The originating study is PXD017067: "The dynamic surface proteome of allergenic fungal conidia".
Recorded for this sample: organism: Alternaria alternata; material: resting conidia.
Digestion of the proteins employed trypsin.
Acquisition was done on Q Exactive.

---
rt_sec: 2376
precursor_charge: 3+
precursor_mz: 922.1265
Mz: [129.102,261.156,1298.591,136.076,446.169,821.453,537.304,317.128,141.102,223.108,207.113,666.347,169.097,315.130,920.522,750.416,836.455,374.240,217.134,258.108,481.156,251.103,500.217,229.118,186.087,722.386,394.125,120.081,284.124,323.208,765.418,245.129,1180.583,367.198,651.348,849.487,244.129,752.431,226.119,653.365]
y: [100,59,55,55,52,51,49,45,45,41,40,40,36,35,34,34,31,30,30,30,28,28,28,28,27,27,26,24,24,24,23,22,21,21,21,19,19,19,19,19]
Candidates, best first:
  APPKAEQVVSYDDLANTEAVEYLNK (probable)
Chemical formula: C122H190N30O43 | Explained intensity: 54% | Bonds covered: 11 of 24 | Source protein: UTP--glucose-1-phosphate uridylyltransferase (AA0117_g7352, A0A177DF97) | Precursor neutral mass: 2763.358 Da | Specificity: one end was not made by the enzyme
Peak labels: [(129.102, "y1-H2O"), (261.156, "y2"), (136.076, "immonium Y"), (821.453, "b8"), (537.304, "y4"), (141.102, "a2"), (666.347, "y5"), (169.097, "b2"), (920.522, "b9"), (836.455, "y7"), (374.240, "y3"), (481.156, "internal SYDD"), (722.386, "b7"), (394.125, "internal YDD"), (323.208, "internal PPK"), (765.418, "y6"), (1180.583, "y10"), (651.348, "internal PPKAEQ"), (244.129, "y2-NH3"), (653.365, "internal PKAEQV")]